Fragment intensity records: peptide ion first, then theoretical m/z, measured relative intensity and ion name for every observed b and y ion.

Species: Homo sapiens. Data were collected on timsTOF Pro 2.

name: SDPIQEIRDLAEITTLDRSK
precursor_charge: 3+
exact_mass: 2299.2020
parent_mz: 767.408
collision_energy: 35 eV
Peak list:
    300.119/50 <b3>
    360.206/15 <y6(2+)>
    390.246/51 <y3>
    410.730/29 <y7(2+)>
    413.203/24 <b4>
    467.272/37 <y8(2+)>
    505.273/24 <y4>
    527.762/18 <b9(2+)>
    531.793/24 <y9(2+)>
    541.262/13 <b5>
    567.312/27 <y10(2+)>
    584.304/37 <b10(2+)>
    618.357/20 <y5>
    619.822/48 <b11(2+)>
    623.854/24 <y11(2+)>
    670.304/27 <b6>
    681.367/26 <y12(2+)>
    684.344/92 <b12(2+)>
    719.405/100 <y6>
    740.886/24 <b13(2+)>
    759.418/24 <y13(2+)>
    783.388/13 <b7>
    791.410/38 <b14(2+)>
    815.960/30 <y14(2+)>
    820.452/97 <y7>
    880.481/36 <y15(2+)>
    933.536/20 <y8>
    939.489/19 <b8>
    944.510/32 <y16(2+)>
    955.989/25 <b17(2+)>
    1001.052/37 <y17(2+)>
    1034.039/6 <b18(2+)>
    1049.579/64 <y18(2+)>
    1054.516/16 <b9>
    1062.579/21 <y9>
    1107.092/20 <y19(2+)>
    1133.616/11 <y10>
    1167.600/6 <b10>
    1238.638/29 <b11>
    1361.727/16 <y12>
    1367.680/19 <b12>
    1480.764/17 <b13>

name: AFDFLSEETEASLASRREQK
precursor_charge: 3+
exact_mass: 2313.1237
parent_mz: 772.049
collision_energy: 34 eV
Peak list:
    334.140/54 <b3>
    481.208/81 <b4>
    594.292/36 <b5>
    681.324/21 <b6>
    688.368/38 <y12(2+)>
    817.411/46 <y14(2+)>
    860.927/100 <y15(2+)>
    917.469/69 <y16(2+)>
    991.003/33 <y17(2+)>
    1048.516/56 <y18(2+)>
    1122.051/38 <y19(2+)>

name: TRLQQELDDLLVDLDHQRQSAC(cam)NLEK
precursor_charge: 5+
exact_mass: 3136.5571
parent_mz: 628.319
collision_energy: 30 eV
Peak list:
    250.153/31 <b4(2+)>
    258.156/28 <b2>
    276.155/22 <y2>
    314.182/34 <b5(2+)>
    371.240/18 <b3>
    378.704/58 <b6(2+)>
    389.239/27 <y3>
    435.246/27 <b7(2+)>
    492.759/35 <b8(2+)>
    499.299/39 <b4>
    550.273/26 <b9(2+)>
    553.275/24 <y9(2+)>
    606.815/22 <b10(2+)>
    617.304/32 <y10(2+)>
    627.357/51 <b5>
    663.313/23 <y5>
    685.833/35 <y11(2+)>
    734.350/16 <y6>
    743.347/37 <y12(2+)>
    756.400/100 <b6>
    799.889/25 <y13(2+)>
    821.382/8 <y7>
    857.402/53 <y14(2+)>
    869.484/19 <b7>
    906.937/52 <y15(2+)>
    949.441/18 <y8>
    963.479/50 <y16(2+)>
    984.511/10 <b8>
    1020.021/19 <y17(2+)>
    1077.534/5 <y18(2+)>
    1099.538/19 <b9>
    1105.542/8 <y9>
    1135.047/17 <y19(2+)>
    1191.589/14 <y20(2+)>
    1212.622/11 <b10>
    1233.600/16 <y10>
    1370.659/7 <y11>

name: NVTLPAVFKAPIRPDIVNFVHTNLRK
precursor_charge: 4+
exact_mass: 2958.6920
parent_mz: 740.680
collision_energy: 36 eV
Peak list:
    214.119/26 <b2>
    303.214/21 <y2>
    315.166/87 <b3>
    384.727/31 <y6(2+)>
    416.298/18 <y3>
    428.250/30 <b4>
    434.262/20 <y7(2+)>
    507.796/20 <y8(2+)>
    525.303/15 <b5>
    530.341/18 <y4>
    564.817/35 <y9(2+)>
    569.835/15 <b11(2+)>
    596.340/10 <b6>
    614.352/19 <y10(2+)>
    626.377/19 <b12(2+)>
    631.389/47 <y5>
    670.893/21 <y11(2+)>
    695.409/4 <b7>
    704.427/21 <b13(2+)>
    728.407/13 <y12(2+)>
    768.448/100 <y6>
    776.933/24 <y13(2+)>
    810.467/25 <b15(2+)>
    842.477/15 <b8>
    854.984/17 <y14(2+)>
    867.009/15 <b16(2+)>
    867.516/50 <y7>
    911.526/21 <y15(2+)>
    916.543/92 <b17(2+)>
    960.052/61 <y16(2+)>
    973.565/16 <b18(2+)>
    995.571/76 <y17(2+)>
    1014.584/14 <y8>
    1047.099/18 <b19(2+)>
    1059.618/53 <y18(2+)>
    1096.633/15 <b20(2+)>
    1128.627/12 <y9>
    1133.153/53 <y19(2+)>
    1138.662/9 <b11>
    1182.687/36 <y20(2+)>
    1218.205/35 <y21(2+)>
    1227.696/6 <y10>
    1251.746/4 <b12>
    1266.732/11 <y22(2+)>
    1340.780/9 <y11>
    1455.807/8 <y12>
    1552.859/5 <y13>

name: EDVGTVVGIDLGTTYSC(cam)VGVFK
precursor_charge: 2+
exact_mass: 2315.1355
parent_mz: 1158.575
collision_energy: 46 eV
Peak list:
    344.145/81 <b3>
    450.271/51 <y4>
    502.214/100 <b5>
    601.283/87 <b6>
    700.351/62 <b7>
    757.373/87 <b8>
    870.457/85 <b9>
    985.484/51 <b10>
    1060.513/44 <y9>
    1098.568/83 <b11>
    1161.561/66 <y10>
    1446.693/52 <y13>

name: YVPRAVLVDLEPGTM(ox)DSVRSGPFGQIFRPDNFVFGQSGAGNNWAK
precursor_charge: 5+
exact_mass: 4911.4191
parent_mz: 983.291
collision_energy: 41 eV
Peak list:
    380.690/87 <y7(2+)>
    452.717/62 <y9(2+)>
    507.293/57 <b9(2+)>
    516.747/66 <y10(2+)>
    518.272/36 <y4>
    563.835/44 <b10(2+)>
    587.330/45 <b5>
    628.356/38 <b11(2+)>
    632.315/24 <y5>
    676.882/97 <b12(2+)>
    686.398/13 <b6>
    689.337/62 <y6>
    760.374/39 <y7>
    799.482/24 <b7>
    817.395/28 <y8>
    898.551/49 <b8>
    904.427/46 <y9>
    982.972/90 <y18(2+)>
    1013.578/67 <b9>
    1032.486/39 <y10>
    1089.507/23 <y11>
    1113.048/50 <y20(2+)>
    1126.662/34 <b10>
    1236.576/37 <y12>
    1255.704/48 <b11>
    1280.647/100 <b24(2+)>
    1409.779/5 <b13>